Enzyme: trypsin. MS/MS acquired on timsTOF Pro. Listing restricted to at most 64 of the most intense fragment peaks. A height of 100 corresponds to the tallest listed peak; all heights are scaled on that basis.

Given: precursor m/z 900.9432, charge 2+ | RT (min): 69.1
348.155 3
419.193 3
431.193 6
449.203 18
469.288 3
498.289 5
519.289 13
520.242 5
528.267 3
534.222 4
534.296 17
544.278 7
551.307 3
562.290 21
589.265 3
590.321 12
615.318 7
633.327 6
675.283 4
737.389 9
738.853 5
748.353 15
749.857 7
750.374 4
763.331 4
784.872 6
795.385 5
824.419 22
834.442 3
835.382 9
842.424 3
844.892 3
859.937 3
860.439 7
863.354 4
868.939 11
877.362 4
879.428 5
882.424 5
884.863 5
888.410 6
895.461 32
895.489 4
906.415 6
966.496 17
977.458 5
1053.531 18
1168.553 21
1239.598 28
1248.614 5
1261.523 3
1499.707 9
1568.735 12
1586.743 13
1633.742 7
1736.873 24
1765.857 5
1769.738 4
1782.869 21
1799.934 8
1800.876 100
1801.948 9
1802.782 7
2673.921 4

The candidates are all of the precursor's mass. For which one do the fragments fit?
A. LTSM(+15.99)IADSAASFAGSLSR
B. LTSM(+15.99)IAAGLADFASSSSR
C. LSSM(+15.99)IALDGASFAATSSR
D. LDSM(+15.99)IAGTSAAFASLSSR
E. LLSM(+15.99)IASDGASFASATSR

A
Matched b and y ions per candidate: 18 for A, 8 for B, 0 for C, 0 for D and 0 for E.

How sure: almost certain
Assigned peaks:
519.289,y5
590.321,y6
737.389,y7
824.419,y8
895.461,y9
966.496,y10
1053.531,y11
1168.553,y12
1239.598,y13
1499.707,y15
1586.743,y16
449.203,b4
562.290,b5
633.327,b6
748.353,b7
835.382,b8
906.415,b9
977.458,b10
1568.735,y16-H2O
784.872,y16-H2O++
431.193,b4-H2O
498.289,b5-CH4SO
544.278,b5-H2O
615.318,b6-H2O
842.424,b9-CH4SO
888.410,b9-H2O
534.296,a5
868.939,p-CH4SO++
1800.876,p
348.155,internal SM(+15.99)I
419.193,internal SM(+15.99)IA